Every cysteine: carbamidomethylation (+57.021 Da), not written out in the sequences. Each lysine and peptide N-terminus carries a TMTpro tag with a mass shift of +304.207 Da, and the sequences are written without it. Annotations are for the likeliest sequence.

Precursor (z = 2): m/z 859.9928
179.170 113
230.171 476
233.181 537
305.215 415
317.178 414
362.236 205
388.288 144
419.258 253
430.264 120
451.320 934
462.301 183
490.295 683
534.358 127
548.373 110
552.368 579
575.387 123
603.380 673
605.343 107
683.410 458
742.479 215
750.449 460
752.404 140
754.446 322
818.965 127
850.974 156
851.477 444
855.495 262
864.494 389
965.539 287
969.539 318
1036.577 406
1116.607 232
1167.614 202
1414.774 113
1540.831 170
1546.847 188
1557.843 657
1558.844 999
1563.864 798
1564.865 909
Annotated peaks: 451.320 y1 +K | 552.368 y2 +T | 683.410 y3 +M | 754.446 y4 +A | 855.495 y5 +T | 969.539 y6 +N | 1116.607 y7 +F | 362.236 b1 +G | 419.258 b2 +G | 490.295 b3 +A | 603.380 b4 +L | 750.449 b5 +F | 864.494 b6 +N | 965.539 b7 +T | 1036.577 b8 +A | 1167.614 b9 +M | 534.358 y2-H2O | 462.301 a3 | 575.387 a4 | 851.477 parent-NH3 2+ | 305.215 cleaved tag
Best candidate: GGALFNTAMTK - 99%
Formula: C64[13C]14H129N15[15N]4O21S; Precursor mass error: +1.6 ppm; Share of listed intensity explained: 55%; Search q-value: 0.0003; Measured neutral mass: 1717.971 Da

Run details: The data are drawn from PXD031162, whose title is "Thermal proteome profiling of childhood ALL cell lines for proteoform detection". The specimen is from Homo sapiens. Experimental condition: material: cells; health: childhood B cell precursor acute lymphoblastic leukemia; extract: soluble protein after heat treatment; fraction: 57. Protease for the digest: trypsin. Spectra from Q Exactive HF, fragmentation method HCD.